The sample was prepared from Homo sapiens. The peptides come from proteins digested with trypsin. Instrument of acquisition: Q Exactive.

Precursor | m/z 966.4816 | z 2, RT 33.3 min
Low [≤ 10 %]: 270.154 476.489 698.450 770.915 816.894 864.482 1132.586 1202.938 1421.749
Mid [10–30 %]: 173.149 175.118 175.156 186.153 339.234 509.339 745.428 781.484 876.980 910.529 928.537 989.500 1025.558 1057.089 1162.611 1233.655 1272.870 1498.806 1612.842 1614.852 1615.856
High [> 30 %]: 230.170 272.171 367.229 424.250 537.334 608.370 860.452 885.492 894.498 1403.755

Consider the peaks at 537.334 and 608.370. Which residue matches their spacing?
Observed difference: 71.036. Matching residue: alanine (A). Residue mass: 71.037.

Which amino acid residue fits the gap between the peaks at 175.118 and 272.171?
gap=97.053; residue=proline (P); residue mass=97.053

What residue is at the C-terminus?
That is arginine (R).

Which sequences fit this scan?
[TMT6plex]-HGLAHDEM[Oxidation]K[TMT6plex]S[Phospho]PR
How sure: confident

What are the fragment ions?
y1 (175.12) | y2 (272.17) | b1 (367.23) | b2 (424.25) | b3 (537.33) | b4 (608.37) | b5 (745.43) | b6 (860.45) | b7 (989.50) | y4-H3PO4 (698.45) | a1 (339.23) | a3 (509.34) | cleaved tag (230.17)